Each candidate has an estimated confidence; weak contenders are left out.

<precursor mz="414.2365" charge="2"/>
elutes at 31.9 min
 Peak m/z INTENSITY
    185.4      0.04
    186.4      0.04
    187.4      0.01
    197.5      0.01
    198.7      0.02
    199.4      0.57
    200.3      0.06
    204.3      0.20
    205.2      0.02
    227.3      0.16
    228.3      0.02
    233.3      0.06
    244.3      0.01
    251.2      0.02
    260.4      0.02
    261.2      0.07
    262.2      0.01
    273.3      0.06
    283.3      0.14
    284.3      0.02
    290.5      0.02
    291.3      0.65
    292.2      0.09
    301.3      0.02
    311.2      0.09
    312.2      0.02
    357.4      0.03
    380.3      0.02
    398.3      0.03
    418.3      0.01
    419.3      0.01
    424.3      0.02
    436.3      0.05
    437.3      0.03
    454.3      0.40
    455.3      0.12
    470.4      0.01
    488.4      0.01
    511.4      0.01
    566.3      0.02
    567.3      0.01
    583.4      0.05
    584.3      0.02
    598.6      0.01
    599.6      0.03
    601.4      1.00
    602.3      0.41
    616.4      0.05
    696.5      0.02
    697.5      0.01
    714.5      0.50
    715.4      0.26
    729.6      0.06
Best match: ILFYSGK
P(correct): 0.98
Modified residues: none | Molecular formula: C41H62N8O10 | Calculated monoisotopic mass: 826.4589 Da | Mass error: -0.5 ppm | Intensity explained: 78% | Bond coverage: 5 of 6 | Measured neutral mass: 826.458 Da
Peak labels: 204.3 y2+ | 291.3 y3+ | 454.3 y4+ | 601.4 y5+ | 714.5 y6+ | 227.3 b2+ | 273.3 y3-H2O+ | 436.3 y4-H2O+ | 583.4 y5-H2O+ | 696.5 y6-H2O+ | 199.4 a2+ | 455.3 y4+ M+1 | 602.3 y5+ M+1 | 715.4 y6+ M+1

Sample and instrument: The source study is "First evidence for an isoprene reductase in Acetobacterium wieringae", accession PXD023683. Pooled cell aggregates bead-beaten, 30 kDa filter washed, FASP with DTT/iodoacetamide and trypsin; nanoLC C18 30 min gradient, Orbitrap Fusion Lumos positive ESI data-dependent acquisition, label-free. The sample: organism: enrichment culture (Acetobacterium wieringae and Comamonas sp.); material: cells; medium: H2/bicarbonate minimal medium; treatment: no isoprene; time: 10 days. Digested with trypsin. These are HCD spectra acquired on Orbitrap Fusion Lumos. The fragment scans are low resolution (about ±0.5 m/z).